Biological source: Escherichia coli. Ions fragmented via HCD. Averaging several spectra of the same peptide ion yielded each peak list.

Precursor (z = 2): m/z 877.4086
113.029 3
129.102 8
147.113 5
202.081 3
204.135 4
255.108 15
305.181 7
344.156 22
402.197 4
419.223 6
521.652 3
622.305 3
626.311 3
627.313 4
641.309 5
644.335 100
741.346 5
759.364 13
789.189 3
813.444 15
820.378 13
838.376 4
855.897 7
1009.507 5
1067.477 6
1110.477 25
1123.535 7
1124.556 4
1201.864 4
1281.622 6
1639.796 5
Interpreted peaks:
m/z 147.113: y1 +K
m/z 204.135: y2 +G
m/z 305.181: y3 +T
m/z 419.223: y4 +N
m/z 644.335: y6 +PQ
m/z 759.364: y7 +D
m/z 1009.507: y9 +HL
m/z 1123.535: y11 +GG
m/z 1281.622: y13 +SA
m/z 641.309: y13^2
m/z 741.346: y15^2 +AE
m/z 202.081: b2 +AS[Carbamyl]
m/z 344.156: b4 +AA
m/z 1110.477: b12
m/z 129.102: y1-18
m/z 402.197: y4-17
m/z 627.313: y6-17
m/z 255.108: b3-18
m/z 1124.556: y11 isotope
Sequence: AS[Carbamyl]AAESAGGHLDPQNTGK (high, 99%)
Chemical formula: C70H112N24O29
Protein: Superoxide dismutase [Cu-Zn] (sodC, P0AGD1)
Protein positions: 83-100